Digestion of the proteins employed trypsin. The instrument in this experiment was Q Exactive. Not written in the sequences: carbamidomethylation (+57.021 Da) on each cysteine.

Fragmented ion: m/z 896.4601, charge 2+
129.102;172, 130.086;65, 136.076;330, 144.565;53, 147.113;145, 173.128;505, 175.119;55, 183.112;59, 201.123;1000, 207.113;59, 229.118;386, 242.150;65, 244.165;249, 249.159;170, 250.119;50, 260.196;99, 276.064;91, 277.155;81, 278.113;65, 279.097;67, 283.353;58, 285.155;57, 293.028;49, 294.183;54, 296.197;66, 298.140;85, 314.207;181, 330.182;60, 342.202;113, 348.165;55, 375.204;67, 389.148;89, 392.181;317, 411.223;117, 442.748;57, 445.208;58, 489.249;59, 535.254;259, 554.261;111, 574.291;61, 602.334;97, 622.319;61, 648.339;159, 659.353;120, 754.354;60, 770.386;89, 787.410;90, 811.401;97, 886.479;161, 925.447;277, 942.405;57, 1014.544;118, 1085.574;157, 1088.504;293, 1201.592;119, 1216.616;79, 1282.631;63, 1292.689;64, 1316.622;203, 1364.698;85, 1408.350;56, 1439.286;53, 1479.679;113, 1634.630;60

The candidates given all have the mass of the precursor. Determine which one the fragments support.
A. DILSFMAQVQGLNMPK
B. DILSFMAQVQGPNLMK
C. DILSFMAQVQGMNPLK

The answer is A. Matched b and y fragment ions: 13 for A, 10 for B and 11 for C.

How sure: secure, 99%
Interpreted peaks: 201.12 a2 | 229.12 b2 | 244.17 y2 | 314.21 a3 | 129.10 y1-H2O | 886.48 y8 | 1085.57 y10 | 147.11 y1 | 659.35 y6 | 1014.54 y9 | 411.22 b4-H2O | 342.20 b3 | 602.33 y5 | 787.41 y7 | 770.39 y7-NH3 | 1216.62 y11 | 375.20 y3 | 130.09 y1-NH3 | 489.25 y4 | 285.16 int. VQG